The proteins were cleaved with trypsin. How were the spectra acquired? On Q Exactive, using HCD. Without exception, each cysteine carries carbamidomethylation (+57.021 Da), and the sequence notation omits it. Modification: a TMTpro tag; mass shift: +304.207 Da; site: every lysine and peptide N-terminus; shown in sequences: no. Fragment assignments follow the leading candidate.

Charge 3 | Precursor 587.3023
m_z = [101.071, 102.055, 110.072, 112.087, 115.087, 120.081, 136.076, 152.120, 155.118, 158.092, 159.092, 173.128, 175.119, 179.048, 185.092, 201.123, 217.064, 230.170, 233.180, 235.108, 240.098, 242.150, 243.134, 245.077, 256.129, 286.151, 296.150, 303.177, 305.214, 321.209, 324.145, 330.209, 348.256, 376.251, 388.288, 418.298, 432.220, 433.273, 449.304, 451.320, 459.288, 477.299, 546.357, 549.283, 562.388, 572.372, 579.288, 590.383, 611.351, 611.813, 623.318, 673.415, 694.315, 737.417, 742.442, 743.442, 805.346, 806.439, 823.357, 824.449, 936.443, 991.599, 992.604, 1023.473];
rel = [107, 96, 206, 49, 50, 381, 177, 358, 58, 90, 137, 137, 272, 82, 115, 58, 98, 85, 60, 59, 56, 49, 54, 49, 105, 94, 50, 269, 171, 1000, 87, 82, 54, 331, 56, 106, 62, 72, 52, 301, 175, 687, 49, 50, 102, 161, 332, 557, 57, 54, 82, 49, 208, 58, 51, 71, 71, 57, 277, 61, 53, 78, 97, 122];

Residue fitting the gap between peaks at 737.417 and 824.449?
The distance between the peaks is 87.032, which fits the residue mass of serine (S), 87.032.

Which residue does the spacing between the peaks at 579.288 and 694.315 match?
It works out to 115.027, which fits aspartate (D) (residue mass 115.027).

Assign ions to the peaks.
101.071 is immonium Q, 102.055 is immonium E, 112.087 is immonium R-NH3, 120.081 is immonium F, 158.092 is y1-NH3, 173.128 is int. SL-CO, 175.119 is y1, 201.123 is int. SL, 243.134 is int. LE, 245.077 is int. ED, 286.151 is y2-NH3, 303.177 is y2, 305.214 is tag ion, 348.256 is a1, 376.251 is b1, 432.220 is y3, 449.304 is a2, 459.288 is b2-H2O, 477.299 is b2, 562.388 is a3, 572.372 is b3-H2O, 579.288 is y4, 590.383 is b3, 673.415 is b4-CH4SO, 694.315 is y5, 737.417 is b4, 805.346 is y6-H2O, 806.439 is b5-H2O, 823.357 is y6, 824.449 is b5, 936.443 is y7, 1023.473 is y8

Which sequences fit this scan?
{"ATIM[+15.9949]SLEDFEQR": "99%"}

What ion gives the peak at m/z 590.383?
The ion b3 accounts for m/z 590.383: the first 3 residues (ATI), charge 1+.

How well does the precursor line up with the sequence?
Calculation gives m/z 587.3000, hence an error of +3.8 ppm.

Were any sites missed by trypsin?
None present.